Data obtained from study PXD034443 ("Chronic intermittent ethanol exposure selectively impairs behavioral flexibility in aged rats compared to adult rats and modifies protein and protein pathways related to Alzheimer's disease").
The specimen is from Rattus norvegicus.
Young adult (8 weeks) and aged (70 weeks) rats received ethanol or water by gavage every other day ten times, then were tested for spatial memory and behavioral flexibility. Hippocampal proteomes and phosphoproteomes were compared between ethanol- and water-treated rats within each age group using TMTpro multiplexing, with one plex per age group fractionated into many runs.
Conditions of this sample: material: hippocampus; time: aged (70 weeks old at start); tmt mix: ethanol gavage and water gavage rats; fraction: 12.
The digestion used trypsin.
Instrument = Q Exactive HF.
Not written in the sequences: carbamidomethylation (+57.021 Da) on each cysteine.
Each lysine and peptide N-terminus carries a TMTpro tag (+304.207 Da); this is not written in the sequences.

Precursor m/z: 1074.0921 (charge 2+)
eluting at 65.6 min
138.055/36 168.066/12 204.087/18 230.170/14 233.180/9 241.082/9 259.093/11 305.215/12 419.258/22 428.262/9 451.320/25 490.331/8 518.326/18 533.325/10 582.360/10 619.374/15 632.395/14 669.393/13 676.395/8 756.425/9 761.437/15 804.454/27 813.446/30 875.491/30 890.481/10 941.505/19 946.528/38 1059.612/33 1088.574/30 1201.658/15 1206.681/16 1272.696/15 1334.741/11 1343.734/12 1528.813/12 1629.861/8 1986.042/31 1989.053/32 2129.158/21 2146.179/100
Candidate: NVTGQAALFQGSSMK (secure)
Modifications: only the fixed ones; Molecular formula: C81[13C]14H157N21[15N]4O28S; Precursor error: -0.2 ppm; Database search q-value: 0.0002; Species: Rattus norvegicus; Measured neutral mass: 2146.170 Da; Order not fixed by the main ion series: none
Peak assignments: intact tag (305.215) | b1 (419.258) | y1 (451.320) | a2 (490.331) | b2 (518.326) | y2 (582.360) | b3 (619.374) | y3 (669.393) | b4 (676.395) | y4 (756.425) | b5 (804.454) | y5 (813.446) | b6 (875.491) | y6 (941.505) | b7 (946.528) | b8 (1059.612) | y7 (1088.574) | y8 (1201.658) | b9 (1206.681) | y9 (1272.696) | b10 (1334.741) | y10 (1343.734) | y12 (1528.813) | y13 (1629.861)